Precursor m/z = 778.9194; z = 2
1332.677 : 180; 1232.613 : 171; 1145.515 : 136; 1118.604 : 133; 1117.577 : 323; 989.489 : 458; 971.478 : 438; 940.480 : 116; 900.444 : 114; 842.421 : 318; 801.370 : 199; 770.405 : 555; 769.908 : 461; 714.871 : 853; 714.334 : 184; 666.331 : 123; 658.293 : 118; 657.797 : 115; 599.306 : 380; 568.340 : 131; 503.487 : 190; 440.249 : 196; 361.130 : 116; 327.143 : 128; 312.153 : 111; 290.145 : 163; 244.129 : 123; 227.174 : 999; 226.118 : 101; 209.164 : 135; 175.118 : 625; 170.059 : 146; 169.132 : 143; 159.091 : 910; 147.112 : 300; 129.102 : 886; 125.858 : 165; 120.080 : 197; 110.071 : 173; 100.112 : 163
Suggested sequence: KPVDKFKDCHLAR (99%)
PTMs: none | Chemical formula: C69H113N21O18S | Monoisotopic mass: 1555.8293 Da | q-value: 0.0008 | Protein match: Lactotransferrin (LTF, P02788) | Position in protein: 256-268 | Protein's organism: Homo sapiens | Stretches of unproven order: P2-V3, C9-A12
Ion assignments: 175.118 -> y1+, 599.306 -> y5+, 714.334 -> y6+, 842.421 -> y7+, 989.489 -> y8+, 1117.577 -> y9+, 1232.613 -> y10+, 714.871 -> y12++, 440.249 -> b4+, 568.340 -> b5+, 971.478 -> y8-H2O+, 769.908 -> prec-H2O++, 770.405 -> prec-NH3++, 244.129 -> int DK, 312.153 -> int PVD, 110.071 -> immonium H, 120.080 -> immonium F

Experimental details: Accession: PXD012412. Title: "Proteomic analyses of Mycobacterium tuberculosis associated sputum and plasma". The study's record names Mycobacterium tuberculosis and Homo sapiens. The sample: extract: FASP tryptic digest. The peptides come from proteins digested with trypsin. Measured on Q Exactive (HCD).